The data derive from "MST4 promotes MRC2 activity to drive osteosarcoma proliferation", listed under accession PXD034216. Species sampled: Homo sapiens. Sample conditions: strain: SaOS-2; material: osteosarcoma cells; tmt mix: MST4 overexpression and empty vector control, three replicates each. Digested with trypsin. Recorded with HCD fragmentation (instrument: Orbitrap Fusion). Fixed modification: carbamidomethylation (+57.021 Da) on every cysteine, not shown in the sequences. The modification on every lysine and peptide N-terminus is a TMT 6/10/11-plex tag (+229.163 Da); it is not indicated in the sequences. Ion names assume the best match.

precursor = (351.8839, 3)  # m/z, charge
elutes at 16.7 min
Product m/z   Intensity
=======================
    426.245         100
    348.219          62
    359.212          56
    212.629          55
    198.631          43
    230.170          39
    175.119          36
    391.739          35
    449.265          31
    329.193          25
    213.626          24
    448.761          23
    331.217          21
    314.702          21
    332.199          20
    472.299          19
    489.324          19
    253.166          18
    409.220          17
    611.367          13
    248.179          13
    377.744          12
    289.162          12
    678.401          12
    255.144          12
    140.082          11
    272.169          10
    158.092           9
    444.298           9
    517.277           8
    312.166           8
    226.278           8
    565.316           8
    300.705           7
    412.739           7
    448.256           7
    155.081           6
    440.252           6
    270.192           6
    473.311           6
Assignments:
- 155.081: int. PG
- 158.092: y1-NH3
- 175.119: y1
- 213.626: y4(2+)
- 230.170: intact tag
- 255.144: y2-NH3
- 270.192: int. LR
- 272.169: y2
- 312.166: y3-NH3
- 314.702: b3(2+)
- 329.193: y3
- 331.217: a1
- 348.219: y6(2+)
- 359.212: b1
- 391.739: b5(2+)
- 409.220: y4-NH3
- 426.245: y4
- 444.298: a2
- 472.299: b2
- 565.316: y5-NH3
- 611.367: b3-NH3
- 678.401: y6-NH3
ID: ELRPGPR (near certain, 99%)
Modified residues: only the fixed ones
Intensity explained: 64%
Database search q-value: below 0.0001
Source protein: Chromodomain-helicase-DNA-binding protein 3 (CHD3, Q12873)
Organism: Homo sapiens